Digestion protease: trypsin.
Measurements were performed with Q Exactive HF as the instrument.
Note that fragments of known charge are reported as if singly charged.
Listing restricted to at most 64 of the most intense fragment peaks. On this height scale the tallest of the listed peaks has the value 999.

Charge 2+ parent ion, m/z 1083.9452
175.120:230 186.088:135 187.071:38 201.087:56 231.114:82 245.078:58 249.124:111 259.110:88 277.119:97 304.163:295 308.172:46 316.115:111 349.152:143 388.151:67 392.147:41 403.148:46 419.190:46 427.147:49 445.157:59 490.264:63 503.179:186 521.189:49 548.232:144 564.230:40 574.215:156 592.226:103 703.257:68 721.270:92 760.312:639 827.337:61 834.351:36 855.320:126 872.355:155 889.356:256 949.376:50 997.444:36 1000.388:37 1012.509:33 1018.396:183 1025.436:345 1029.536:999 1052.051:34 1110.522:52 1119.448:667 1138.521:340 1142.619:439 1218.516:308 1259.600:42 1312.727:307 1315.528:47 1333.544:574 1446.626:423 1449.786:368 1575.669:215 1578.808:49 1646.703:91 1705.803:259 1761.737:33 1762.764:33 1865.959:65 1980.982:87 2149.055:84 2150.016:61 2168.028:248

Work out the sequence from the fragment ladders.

The precursor has m/z 1083.9452 and charge 2+, which gives a neutral mass of 2165.876 Da.

y ions in order from the C-terminus, measured from water plus a proton (19.018):
y1 175.120: +156.102 = R
y2 304.163: +129.043 = E
y3 419.190: +115.027 = D
y4 548.232: +129.042 = E
y6 760.312: +212.080 = a gap that fits D + P (order open)
y7 889.356: +129.044 = E
y8 1018.396: +129.040 = E
y9 1119.448: +101.052 = T
y10 1218.516: +99.068 = V
y11 1333.544: +115.028 = D
y12 1446.626: +113.082 = L/I
y13 1575.669: +129.043 = E
y14 1646.703: +71.034 = A
y15 1761.737: +115.034 = D
Subtracting the last y ion from MH+: 405.15 = an unresolved gap

Stepping through the b ions from the N-terminus, beginning from a proton (1.007):
b2 277.119: +276.112 = a gap that fits E + F (order open)
b4 521.189: +244.070 = a gap that fits D + E, or M(+15.99) + P (order open)
b5 592.226: +71.037 = A
b6 721.270: +129.044 = E
b7 834.351: +113.081 = L/I
b8 949.376: +115.025 = D

The complement of y 1761.737 lies 129.03 from b 277.119: E

That gives [276.112 Da]EDAELDVTEE[212.080 Da]EDER; these steps do not settle the rest. L = Leu or Ile.

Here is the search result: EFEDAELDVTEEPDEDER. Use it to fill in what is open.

276.112 Da is EF, whose residues add up to 276.111.
212.080 Da is PD, whose residues add up to 212.080.
Total: 2165.876 Da calculated, 2165.876 Da from the precursor.

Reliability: 99%
Fragment assignments: 175.120: y1; 304.163: y2; 419.190: y3; 548.232: y4; 760.312: y6; 889.356: y7; 1018.396: y8; 1119.448: y9; 1218.516: y10; 1333.544: y11; 1446.626: y12; 1575.669: y13; 1646.703: y14; 1761.737: y15; 277.119: b2; 521.189: b4; 592.226: b5; 721.270: b6; 834.351: b7; 949.376: b8; 1000.388: y8-H2O; 1315.528: y11-H2O; 259.110: b2-H2O; 388.151: b3-H2O; 503.179: b4-H2O; 574.215: b5-H2O; 703.257: b6-H2O; 249.124: a2; 564.230: a5; 187.071: int. DA; 201.087: int. AE; 245.078: int. ED; 316.115: int. EDA; 392.147: int. FED; 445.157: int. EDAE